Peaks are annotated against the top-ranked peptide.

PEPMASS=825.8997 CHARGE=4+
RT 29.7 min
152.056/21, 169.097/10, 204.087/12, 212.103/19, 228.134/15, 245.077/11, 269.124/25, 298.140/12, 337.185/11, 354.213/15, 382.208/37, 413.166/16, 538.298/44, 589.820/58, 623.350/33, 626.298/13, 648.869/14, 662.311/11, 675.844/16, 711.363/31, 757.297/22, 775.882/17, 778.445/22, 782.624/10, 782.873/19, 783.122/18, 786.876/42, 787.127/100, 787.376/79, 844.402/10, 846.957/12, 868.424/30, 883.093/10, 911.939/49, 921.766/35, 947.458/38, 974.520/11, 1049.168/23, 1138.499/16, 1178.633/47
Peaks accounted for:
787.127  y30++++ isotope
787.376  y30++++ 2nd isotope
589.820  y10++
911.939  y17++
1178.633  y10
538.298  b6
786.876  y30++++
947.458  y18++
382.208  PNGI internal
921.766  y26+++
623.350  y5
711.363  y13++
868.424  y16++
269.124  PNG internal
775.882  y14++
413.166  PAED internal
675.844  y12++
298.140  PAE internal
Proposed peptide: GVPNGIPAEDSEQLASGQEAGDPGC(+57.02)LKPLHEK [high]
Elemental formula: C139H222N40O51S | Calculated mass: 3299.5728 Da | Error: -1.0 ppm | Intensity explained: 69% | Bond coverage: 10 of 31 | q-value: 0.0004 | Precursor neutral mass: 3299.570 Da | Residues the ladder does not order: G1-V2, P3-I6, P7-L14, G17-Q18, G21-D22, P23-K27, P28-K32

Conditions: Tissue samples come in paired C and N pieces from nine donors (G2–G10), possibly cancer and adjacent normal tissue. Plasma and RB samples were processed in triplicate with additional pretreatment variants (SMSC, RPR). The peptides come from proteins digested with trypsin. Frag. method: HCD.